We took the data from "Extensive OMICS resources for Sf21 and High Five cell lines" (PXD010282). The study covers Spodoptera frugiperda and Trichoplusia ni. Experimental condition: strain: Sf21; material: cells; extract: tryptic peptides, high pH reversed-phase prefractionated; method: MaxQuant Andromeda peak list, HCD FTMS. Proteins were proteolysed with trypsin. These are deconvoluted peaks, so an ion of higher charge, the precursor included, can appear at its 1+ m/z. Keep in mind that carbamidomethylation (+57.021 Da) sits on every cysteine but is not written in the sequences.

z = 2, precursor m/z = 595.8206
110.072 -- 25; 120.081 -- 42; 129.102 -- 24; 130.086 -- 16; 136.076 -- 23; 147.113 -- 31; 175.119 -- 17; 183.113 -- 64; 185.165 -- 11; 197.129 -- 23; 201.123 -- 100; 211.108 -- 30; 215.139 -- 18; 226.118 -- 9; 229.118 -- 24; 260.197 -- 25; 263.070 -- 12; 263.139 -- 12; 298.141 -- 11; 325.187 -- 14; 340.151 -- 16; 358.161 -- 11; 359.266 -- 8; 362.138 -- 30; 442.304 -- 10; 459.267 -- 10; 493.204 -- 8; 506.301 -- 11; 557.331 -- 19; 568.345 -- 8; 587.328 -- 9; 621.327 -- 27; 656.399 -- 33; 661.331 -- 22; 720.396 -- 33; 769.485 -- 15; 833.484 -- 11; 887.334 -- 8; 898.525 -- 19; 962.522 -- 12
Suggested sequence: EVEIVDM[+15.9949]VLK [99%]
Elemental formula: C52H91N11O18S; Calculated mass: 1189.6264 Da; Precursor error: +0.2 ppm; Intensity explained: 61%; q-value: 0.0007; Observed mass: 1189.627 Da; Order taken from the database: E1-V2
Ions assigned:
129.102,y1-H2O
130.086,y1-NH3
147.113,y1
201.123,a2
211.108,b2-H2O
229.118,b2
260.197,y2
263.070,DM[+15.9949] internal
340.151,b3-H2O
358.161,b3
359.266,y3
362.138,VDM[+15.9949] internal
442.304,y4-CH4SO
506.301,y4
557.331,y5-CH4SO
621.327,y5
656.399,y6-CH4SO
720.396,y6
769.485,y7-CH4SO
833.484,y7
898.525,y8-CH4SO
962.522,y8